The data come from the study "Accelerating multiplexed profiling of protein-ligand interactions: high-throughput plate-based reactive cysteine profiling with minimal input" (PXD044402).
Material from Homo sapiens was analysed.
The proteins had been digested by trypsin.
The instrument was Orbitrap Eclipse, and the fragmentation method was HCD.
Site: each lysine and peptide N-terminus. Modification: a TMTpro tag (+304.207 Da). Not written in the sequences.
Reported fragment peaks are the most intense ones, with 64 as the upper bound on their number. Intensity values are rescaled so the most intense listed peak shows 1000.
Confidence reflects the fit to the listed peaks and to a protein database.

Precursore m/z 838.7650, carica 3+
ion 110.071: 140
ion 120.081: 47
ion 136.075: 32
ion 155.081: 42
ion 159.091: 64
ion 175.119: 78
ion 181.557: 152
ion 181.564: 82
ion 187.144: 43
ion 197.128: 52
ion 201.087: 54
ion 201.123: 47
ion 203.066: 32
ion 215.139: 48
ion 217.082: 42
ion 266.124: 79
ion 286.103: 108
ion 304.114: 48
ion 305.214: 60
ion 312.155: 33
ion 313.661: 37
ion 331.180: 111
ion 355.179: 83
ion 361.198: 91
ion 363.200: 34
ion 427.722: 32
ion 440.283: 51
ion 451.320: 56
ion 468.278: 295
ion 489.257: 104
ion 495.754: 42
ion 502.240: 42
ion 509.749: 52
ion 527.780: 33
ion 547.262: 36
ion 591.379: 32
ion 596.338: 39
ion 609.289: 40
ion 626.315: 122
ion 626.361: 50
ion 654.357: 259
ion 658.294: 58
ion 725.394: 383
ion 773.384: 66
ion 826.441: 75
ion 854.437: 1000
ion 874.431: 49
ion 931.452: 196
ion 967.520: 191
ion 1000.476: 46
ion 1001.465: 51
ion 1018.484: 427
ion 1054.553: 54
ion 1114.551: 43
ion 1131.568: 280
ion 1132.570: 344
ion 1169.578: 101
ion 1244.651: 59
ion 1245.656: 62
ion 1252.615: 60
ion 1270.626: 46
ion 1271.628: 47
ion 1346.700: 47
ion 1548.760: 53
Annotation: 175.119 [y1 +R]; 361.198 [y2 +W]; 489.257 [y3 +Q]; 626.315 [y4 +H]; 313.661 [y4^2+]; 773.384 [y5 +F]; 874.431 [y6 +T]; 931.452 [y7 +G]; 1018.484 [y8 +S]; 509.749 [y8^2+]; 1131.568 [y9 +I]; 1244.651 [y10 +I]; 468.278 [b1 +Y]; 654.357 [b2 +W]; 725.394 [b3 +A]; 854.437 [b4 +E]; 967.520 [b5 +I]; 1054.553 [b6 +S]; 1169.578 [b7 +D]; 1270.626 [b8 +T]; 609.289 [y4-NH3]; 1000.476 [y8-H2O]; 1001.465 [y8-NH3]; 1114.551 [y9-NH3]; 1252.615 [b8-H2O]; 440.283 [a1]; 626.361 [a2]; 826.441 [a4]; 187.144 [TI-CO internal]; 197.128 [TI-H2O internal]; 201.087 [AE internal]; 201.123 [IS internal]; 203.066 [SD internal]; 215.139 [TI internal]; 217.082 [DT internal]; 266.124 [HQ internal]; 286.103 [SDT-H2O internal]; 304.114 [SDT internal]; 110.071 [Imm-H]; 120.081 [Imm-F]; 136.075 [Imm-Y]; 159.091 [Imm-W]; 305.214 [intact tag]; 1132.570 [y9 iso1]; 1245.656 [y10 iso1]; 1271.628 [b8 iso1]
Possible sequences:
#1 YWAEISDTIISGTFHQWR (0.99)
Modifications: only the fixed ones; Formula: C111[13C]7H169N27[15N]2O32; Calculated mass: 2513.2664 Da; Precursor error: +2.7 ppm; Matched intensity: 85%; Bond coverage: 17 of 17; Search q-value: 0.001; Measured neutral mass: 2513.273 Da